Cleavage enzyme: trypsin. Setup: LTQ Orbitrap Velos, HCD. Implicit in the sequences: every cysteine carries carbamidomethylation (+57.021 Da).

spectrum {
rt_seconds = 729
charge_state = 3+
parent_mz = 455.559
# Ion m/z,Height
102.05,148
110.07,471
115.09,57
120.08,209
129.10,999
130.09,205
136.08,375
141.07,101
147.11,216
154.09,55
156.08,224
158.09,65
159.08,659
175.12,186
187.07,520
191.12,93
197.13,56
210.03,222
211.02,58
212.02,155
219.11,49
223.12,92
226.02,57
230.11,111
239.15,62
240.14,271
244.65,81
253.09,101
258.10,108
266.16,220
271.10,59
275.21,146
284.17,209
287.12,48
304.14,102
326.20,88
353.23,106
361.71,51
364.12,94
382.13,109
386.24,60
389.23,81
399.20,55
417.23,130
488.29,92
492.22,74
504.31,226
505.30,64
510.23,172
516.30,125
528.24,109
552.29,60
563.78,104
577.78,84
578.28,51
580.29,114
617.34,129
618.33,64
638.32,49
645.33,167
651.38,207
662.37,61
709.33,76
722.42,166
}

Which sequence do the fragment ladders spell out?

Given a precursor m/z of 455.559 and a charge of 3+, the neutral mass equals 1363.655 Da.

Reading the y ions from the C-terminus, with water plus a proton (19.018) as the start:
y1 147.11: +128.09 = K
y2 284.17: +137.06 = H
y3 399.20: +115.03 = D
y4 528.24: +129.04 = E
Beyond the last y ion, up to the whole peptide (MH+): 836.42 = a gap, left open

b fragments, read from the N-terminus, starting with one proton (1.007):
b2 304.14: +303.13 = a mass that would fit M(+15.99) + R
b3 417.23: +113.09 = L/I
b4 580.29: +163.06 = Y
b5 709.33: +129.04 = E

The complement of y 528.24 lies 128.10 from b 709.33: K

What the steps support is (303.13 Da)LYEKEDHK; they leave the rest open. L = Leu or Ile.

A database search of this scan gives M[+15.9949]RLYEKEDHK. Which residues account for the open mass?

The gap of 303.13 is M[+15.9949]R, calculated 303.137.
Whole peptide: calculated 1363.655 Da, measured 1363.655.

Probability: 0.99
Peak annotations: 102.05 = immonium E, 110.07 = immonium H, 129.10 = y(1)-H2O, 130.09 = y(1)-NH3, 136.08 = immonium Y, 147.11 = y(1), 266.16 = y(2)-H2O, 284.17 = y(2), 287.12 = b(2)-NH3, 304.14 = b(2), 353.23 = b(3)-CH4SO, 364.12 = internal EDH-H2O, 382.13 = internal EDH, 389.23 = a(3), 399.20 = y(3), 417.23 = b(3), 510.23 = y(4)-H2O, 516.30 = b(4)-CH4SO, 528.24 = y(4), 552.29 = a(4), 580.29 = b(4), 645.33 = b(5)-CH4SO, 709.33 = b(5)